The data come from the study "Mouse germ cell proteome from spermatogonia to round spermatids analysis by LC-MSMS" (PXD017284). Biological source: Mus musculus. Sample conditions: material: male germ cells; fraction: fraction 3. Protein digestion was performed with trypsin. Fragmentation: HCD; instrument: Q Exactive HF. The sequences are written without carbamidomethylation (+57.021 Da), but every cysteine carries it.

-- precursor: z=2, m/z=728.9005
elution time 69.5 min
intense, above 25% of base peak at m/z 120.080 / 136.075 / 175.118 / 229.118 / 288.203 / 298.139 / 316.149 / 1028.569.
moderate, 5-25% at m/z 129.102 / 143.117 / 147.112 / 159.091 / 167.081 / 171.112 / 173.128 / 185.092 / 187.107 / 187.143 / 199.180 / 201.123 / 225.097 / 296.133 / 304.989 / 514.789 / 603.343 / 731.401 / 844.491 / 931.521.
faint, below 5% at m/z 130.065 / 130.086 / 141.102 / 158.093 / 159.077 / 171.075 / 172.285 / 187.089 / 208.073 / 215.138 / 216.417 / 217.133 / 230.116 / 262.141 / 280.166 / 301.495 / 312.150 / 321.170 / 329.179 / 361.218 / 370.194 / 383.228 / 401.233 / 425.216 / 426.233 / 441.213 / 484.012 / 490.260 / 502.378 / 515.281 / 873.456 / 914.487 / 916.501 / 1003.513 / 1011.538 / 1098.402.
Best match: LDSLPSLQIEVSR, firm
Calculated mass: 1455.7933 Da | Precursor error: -4.7 ppm | Backbone bonds with an ion: 10 of 12 | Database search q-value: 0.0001 | Protein match: Nuclear cap-binding protein subunit 3 (Ncbp3, Q8BZR9) | Residues: 593-605
What each peak is: y1-NH3 158.093, PS-H2O internal 167.081, y1 175.118, PS internal 185.092, VS internal 187.107, a2 201.123, b2 229.118, b3-H2O 298.139, b3 316.149, SLQ internal 329.179, y3 361.218, PSLQ internal 426.233, y4 490.260, y9^2 514.789, y5 603.343, y6 731.401, y7 844.491, y8-NH3 914.487, y8 931.521, y9-NH3 1011.538, y9 1028.569